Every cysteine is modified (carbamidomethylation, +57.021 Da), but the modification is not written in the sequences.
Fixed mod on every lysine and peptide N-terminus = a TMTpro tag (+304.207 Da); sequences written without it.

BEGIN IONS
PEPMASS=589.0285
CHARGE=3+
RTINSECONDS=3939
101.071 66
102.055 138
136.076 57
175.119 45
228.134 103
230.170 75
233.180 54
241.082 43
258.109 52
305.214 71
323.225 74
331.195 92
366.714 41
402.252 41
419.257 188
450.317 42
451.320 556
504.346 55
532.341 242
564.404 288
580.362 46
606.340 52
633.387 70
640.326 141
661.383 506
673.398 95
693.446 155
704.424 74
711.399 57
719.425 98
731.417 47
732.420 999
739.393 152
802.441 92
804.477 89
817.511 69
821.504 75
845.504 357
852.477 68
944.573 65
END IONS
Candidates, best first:
#1 NLEAIVQEIK: 99%
Molecular formula: C67[13C]14H139N15[15N]4O23
Calculated monoisotopic mass: 1764.0642 Da
Share of listed intensity explained: 76%
Backbone bonds with an ion: 9 of 9
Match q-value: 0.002
Protein match: NADP-dependent malic enzyme (ME1, P48163)
Position in protein: 363-372
Taxon: Homo sapiens
Order taken from the database: none
Fragment matches: imm(Q) 101.071, imm(E) 102.055, internal-VQ 228.134, internal-QE 258.109, intact tag 305.214, y4-H2O^2+ 402.252, b1 419.257, y1 451.320, a2 504.346, b2 532.341, y2 564.404, a3 633.387, b3 661.383, y3 693.446, a4 704.424, b4 732.420, y4-NH3 804.477, a5 817.511, y4 821.504, b5 845.504, b6 944.573

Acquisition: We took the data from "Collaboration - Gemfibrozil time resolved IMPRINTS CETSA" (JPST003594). Sample source (organism): Homo sapiens. Experimental condition: strain: PC3; fraction: 12. The proteins were cleaved with trypsin. Note that the data were acquired on Q Exactive with HCD fragmentation.